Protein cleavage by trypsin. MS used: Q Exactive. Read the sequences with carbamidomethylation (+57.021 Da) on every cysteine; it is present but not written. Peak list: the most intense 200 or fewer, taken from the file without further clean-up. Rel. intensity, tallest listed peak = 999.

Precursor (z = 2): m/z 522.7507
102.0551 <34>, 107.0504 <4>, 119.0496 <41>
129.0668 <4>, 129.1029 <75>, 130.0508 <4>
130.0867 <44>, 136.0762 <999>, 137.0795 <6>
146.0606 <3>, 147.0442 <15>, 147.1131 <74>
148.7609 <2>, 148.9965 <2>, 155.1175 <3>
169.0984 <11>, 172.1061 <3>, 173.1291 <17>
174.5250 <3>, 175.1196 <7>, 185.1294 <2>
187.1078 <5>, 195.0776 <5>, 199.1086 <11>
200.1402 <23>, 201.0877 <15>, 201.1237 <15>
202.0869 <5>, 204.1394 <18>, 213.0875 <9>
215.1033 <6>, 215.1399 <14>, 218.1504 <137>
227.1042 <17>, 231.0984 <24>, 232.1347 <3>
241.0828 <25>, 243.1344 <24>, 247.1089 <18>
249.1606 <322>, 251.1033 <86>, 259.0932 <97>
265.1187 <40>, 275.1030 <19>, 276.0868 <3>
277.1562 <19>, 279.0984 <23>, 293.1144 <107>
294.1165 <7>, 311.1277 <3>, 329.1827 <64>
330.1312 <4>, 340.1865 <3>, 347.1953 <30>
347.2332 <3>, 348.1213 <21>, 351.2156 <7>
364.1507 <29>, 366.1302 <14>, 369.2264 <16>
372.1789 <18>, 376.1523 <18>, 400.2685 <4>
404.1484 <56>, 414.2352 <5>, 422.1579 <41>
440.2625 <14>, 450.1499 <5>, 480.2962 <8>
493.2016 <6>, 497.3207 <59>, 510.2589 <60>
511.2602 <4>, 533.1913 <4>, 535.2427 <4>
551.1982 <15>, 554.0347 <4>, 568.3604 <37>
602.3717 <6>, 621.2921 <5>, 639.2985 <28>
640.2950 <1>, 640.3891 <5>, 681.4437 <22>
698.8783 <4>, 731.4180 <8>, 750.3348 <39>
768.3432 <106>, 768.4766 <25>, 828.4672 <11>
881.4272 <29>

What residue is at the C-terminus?
Lysine, symbol K.

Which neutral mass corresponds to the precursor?
The value is 1043.487 Da, the product of (m/z − 1.00728) and 2.

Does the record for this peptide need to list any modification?
No modification to report.

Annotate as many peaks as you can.
- y1 +K, 147.11
- y2 +A, 218.15
- y3 +E, 347.20
- y4 +Y, 510.26
- y5 +E, 639.30
- y6 +E, 768.34
- y7 +I, 881.43
- b2 +YI, 277.16
- b4 +EE, 535.24
- y1-18, 129.10
- y1-17, 130.09
- y2-18, 200.14
- y2-17, 201.12
- y3-18, 329.18
- y5-18, 621.29
- y6-18, 750.33
- a2, 249.16
- internal-EA, 201.09
- internal-IE-28, 215.14
- internal-EE-28, 231.10
- internal-EE-18, 241.08
- internal-IE, 243.13
- internal-EE, 259.09
- internal-EY-28, 265.12
- internal-EY-18, 275.10
- internal-EY, 293.11
- internal-YEA, 364.15
- internal-IEE, 372.18
- internal-EEY-18, 404.15
- internal-EEY, 422.16
- internal-EEYE, 551.20
- imm E, 102.06
- imm Y, 136.08
- imm Y isotope, 137.08
- internal-EY isotope, 294.12
- y4 isotope, 511.26

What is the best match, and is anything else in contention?
YIEEYEAK
Estimated confidence: confident

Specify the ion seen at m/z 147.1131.
At m/z 147.1131: y1, corresponding to the last residue (K), charge 1+.

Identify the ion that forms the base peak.
Peak m/z 136.0762 -> imm Y: the immonium ion of tyrosine.